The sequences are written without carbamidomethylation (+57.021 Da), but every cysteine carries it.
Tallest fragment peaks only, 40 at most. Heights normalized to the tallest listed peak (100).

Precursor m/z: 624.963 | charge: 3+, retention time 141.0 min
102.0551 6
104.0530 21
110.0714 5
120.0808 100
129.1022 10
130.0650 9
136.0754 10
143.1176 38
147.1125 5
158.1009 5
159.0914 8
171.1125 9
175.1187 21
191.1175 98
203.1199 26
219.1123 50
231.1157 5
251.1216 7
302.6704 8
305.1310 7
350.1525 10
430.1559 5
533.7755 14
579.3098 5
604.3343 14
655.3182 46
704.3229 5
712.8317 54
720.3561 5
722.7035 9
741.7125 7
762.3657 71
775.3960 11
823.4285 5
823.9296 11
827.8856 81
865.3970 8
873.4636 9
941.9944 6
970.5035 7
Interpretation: AFMVDNEAIYDICRR
Est. probability: 99%
Mods: only the fixed ones | Formula: C80H125N23O25S2 | Observed mass: 1871.867 Da | Residues whose order the peaks leave open: A1-F2, N6-E7, A8-D11, I12-R14
Annotated peaks: 102.0551 is imm. E, 104.0530 is imm. M, 120.0808 is imm. F, 136.0754 is imm. Y, 175.1187 is y1, 191.1175 is a2, 203.1199 is internal-MV-CO, 219.1123 is b2, 231.1157 is internal-MV, 302.6704 is y4^2+, 350.1525 is b3, 430.1559 is internal-DNEA, 533.7755 is y8^2+, 604.3343 is y4, 655.3182 is y10^2+, 704.3229 is y11-NH3^2+, 712.8317 is y11^2+, 762.3657 is y12^2+, 827.8856 is y13^2+, 865.3970 is y6-NH3

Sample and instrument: This sample is of Homo sapiens origin. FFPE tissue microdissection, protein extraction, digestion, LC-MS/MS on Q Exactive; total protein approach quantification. Sample conditions: material: colorectal tissue, microdissected cells (FFPE); clinical group: adenoma. Fragmentation technique: HCD.